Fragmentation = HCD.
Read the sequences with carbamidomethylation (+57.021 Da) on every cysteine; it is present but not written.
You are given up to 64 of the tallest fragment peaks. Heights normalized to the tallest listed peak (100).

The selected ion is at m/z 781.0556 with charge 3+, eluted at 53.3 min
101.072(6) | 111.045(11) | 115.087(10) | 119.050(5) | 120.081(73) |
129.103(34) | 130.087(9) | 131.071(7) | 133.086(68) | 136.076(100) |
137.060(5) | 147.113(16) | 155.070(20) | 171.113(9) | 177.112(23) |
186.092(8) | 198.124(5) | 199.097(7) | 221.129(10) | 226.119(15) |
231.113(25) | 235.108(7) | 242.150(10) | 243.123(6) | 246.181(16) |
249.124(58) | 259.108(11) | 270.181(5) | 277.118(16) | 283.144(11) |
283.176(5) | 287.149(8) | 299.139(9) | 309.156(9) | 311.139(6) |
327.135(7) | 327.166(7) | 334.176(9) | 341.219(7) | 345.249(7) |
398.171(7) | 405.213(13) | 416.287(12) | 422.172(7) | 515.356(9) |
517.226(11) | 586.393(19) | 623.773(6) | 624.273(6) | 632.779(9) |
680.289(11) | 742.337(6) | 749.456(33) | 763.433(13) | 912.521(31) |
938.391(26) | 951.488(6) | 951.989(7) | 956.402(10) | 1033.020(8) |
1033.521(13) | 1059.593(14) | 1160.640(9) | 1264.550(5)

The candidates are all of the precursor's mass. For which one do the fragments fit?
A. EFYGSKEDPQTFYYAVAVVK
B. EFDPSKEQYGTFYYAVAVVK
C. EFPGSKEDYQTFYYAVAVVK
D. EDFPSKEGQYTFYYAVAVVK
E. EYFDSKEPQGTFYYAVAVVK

Result: A, EFYGSKEDPQTFYYAVAVVK.

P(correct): 99%
Peak annotations:
136.076,imm Y
120.081,imm F
249.124,a2+
129.103,y1-H2O+
749.456,y7+
912.521,y8+
938.391,b8-H2O+
586.393,y6+
147.113,y1+
246.181,y2+
277.118,b2+
226.119,internal-PQ
1059.593,y9+
1033.521,y18++ isotope
405.213,internal-YAVA
416.287,y4+
283.144,internal-FY-CO
259.108,b2-H2O+
242.150,internal-AVA
956.402,b8+
1160.640,y10+
309.156,internal-PQT-H2O
171.113,internal-AV
334.176,internal-YAV
632.779,b11-H2O++
515.356,y5+
130.087,y1-NH3+
299.139,internal-YY-CO
1033.020,y18++
235.108,internal-YA
951.989,y17++ isotope
422.172,b3-H2O+
327.135,internal-YY
345.249,y3+
341.219,internal-AVAV
398.171,internal-YYA
327.166,internal-PQT
311.139,internal-FY
101.072,imm Q
951.488,y17++
270.181,internal-VAV
198.124,internal-PQ-CO
1264.550,b11-H2O+